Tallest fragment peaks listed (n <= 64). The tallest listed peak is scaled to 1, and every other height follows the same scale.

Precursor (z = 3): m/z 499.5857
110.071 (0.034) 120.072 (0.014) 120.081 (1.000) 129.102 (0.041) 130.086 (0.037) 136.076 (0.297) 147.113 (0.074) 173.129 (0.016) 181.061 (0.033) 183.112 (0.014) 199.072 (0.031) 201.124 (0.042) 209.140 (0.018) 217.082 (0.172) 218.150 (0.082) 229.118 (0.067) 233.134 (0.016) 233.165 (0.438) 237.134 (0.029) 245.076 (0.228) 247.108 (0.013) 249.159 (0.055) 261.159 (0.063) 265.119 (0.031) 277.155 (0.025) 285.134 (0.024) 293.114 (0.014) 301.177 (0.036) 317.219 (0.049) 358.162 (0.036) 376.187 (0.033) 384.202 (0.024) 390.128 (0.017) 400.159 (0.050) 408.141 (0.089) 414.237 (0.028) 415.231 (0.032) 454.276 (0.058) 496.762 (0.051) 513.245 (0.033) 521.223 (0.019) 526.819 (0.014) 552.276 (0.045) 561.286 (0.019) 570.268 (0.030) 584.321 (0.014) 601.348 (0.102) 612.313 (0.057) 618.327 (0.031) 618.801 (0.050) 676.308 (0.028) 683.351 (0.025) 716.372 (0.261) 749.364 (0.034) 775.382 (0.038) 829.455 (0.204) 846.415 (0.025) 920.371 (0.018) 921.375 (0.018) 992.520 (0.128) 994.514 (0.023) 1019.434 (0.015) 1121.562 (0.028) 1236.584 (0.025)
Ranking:
1. FLDEYLDFHVAK 99%
Modifications: none; Formula: C72H101N15O20; Calculated mass: 1495.7347 Da; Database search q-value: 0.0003; Residues the ladder does not order: F1-L2
Peak labels: 110.071: immonium H, 120.081: immonium F, 129.102: y1-H2O, 130.086: y1-NH3, 136.076: immonium Y, 147.113: y1, 201.124: y2-NH3, 209.140: internal-HV-CO, 217.082: internal-DE-CO, 218.150: y2, 229.118: internal-LD, 233.165: a2, 237.134: internal-HV, 245.076: internal-DE, 249.159: internal-YL-CO, 261.159: b2, 265.119: internal-EY-CO, 277.155: internal-YL, 285.134: internal-FH, 293.114: internal-EY, 301.177: y5++, 317.219: y3, 358.162: internal-LDE, 376.187: b3, 384.202: internal-FHV, 390.128: internal-DEY-H2O, 400.159: internal-DFH, 408.141: internal-DEY, 415.231: y7++, 454.276: y4, 496.762: y8++, 513.245: internal-LDFH, 521.223: internal-LDEY, 552.276: y9-H2O++, 561.286: y9++, 584.321: y5-NH3, 601.348: y5, 618.801: y10++, 716.372: y6, 829.455: y7, 992.520: y8, 1121.562: y9, 1236.584: y10

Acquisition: The sample analysed here came from Rattus norvegicus. Sample conditions: material: decellularized polycaprolactone fiber reinforced biotube. For digestion, trypsin was used. Peptides were fragmented with HCD and the spectra were recorded on Orbitrap Fusion.